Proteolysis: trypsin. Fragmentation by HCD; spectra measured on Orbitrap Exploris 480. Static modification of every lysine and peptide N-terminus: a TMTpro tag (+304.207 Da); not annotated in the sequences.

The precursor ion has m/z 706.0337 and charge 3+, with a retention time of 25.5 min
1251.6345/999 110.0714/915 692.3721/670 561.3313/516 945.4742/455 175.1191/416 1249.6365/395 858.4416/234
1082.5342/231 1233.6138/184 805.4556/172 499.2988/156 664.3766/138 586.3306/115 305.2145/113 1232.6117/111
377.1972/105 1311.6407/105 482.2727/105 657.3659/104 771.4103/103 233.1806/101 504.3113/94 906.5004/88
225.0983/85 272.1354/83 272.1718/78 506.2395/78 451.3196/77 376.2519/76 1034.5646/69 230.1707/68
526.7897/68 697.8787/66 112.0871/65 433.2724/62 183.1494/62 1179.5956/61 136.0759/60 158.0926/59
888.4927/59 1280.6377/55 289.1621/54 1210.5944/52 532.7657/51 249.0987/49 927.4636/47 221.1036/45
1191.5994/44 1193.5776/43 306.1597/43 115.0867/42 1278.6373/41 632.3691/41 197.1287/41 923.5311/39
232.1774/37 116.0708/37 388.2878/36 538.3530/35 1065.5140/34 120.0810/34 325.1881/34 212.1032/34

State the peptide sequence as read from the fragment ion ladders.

With a charge of 3+, the precursor at m/z 706.0337 amounts to 2115.079 Da as a neutral molecule.

y ladder, starting at 19.018 for water plus a proton, read from the C-terminus:
y1 175.1191: +156.1013 = R
y2 289.1621: +114.0430 = N
y4 499.2988: +210.1367 = a gap consistent with L/I + P
y5 586.3306: +87.0318 = S
y6 657.3659: +71.0353 = A
y7 771.4103: +114.0444 = N
y8 858.4416: +87.0313 = S
y9 945.4742: +87.0326 = S
y10 1082.5342: +137.0600 = H
y11 1210.5944: +128.0602 = Q
y12 1311.6407: +101.0463 = T
The last y ion falls 804.45 short of MH+, which corresponds to residues not identified by this step

b fragments, read from the N-terminus, starting with one proton (1.007):
b1 376.2519: +375.2446 = A with the terminal +304.21
b2 433.2724: +57.0205 = G
b3 504.3113: +71.0389 = A
b4 561.3313: +57.0200 = G
b5 692.3721: +131.0408 = M
b6 805.4556: +113.0835 = L/I
b7 906.5004: +101.0448 = T
b8 1034.5646: +128.0642 = Q

The steps fix AGAGMLTQHSSNAS{210.1367}NR, where a mass stands for residues that they leave open. Read L as L or I.

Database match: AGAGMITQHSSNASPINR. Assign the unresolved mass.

210.1367 Da is PI, whose residues add up to 210.137.
Total: 2115.082 Da calculated, 2115.079 Da from the precursor.

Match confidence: 0.99
Assignments: H immonium 110.07 | R-NH3 immonium 112.09 | y1-NH3 158.09 | y1 175.12 | internal HS 225.10 | y2-NH3 272.14 | y2 289.16 | whole tag 305.21 | internal PIN 325.19 | b1 376.25 | b2 433.27 | y4-NH3 482.27 | y4 499.30 | b3 504.31 | y10-H2O^2+ 532.77 | b4 561.33 | y5 586.33 | y6 657.37 | a5 664.38 | b5 692.37 | y7 771.41 | b6 805.46 | y8 858.44 | b7-H2O 888.49 | b7 906.50 | y9-H2O 927.46 | y9 945.47 | b8 1034.56 | y10-NH3 1065.51 | y10 1082.53 | y11 1210.59 | y12 1311.64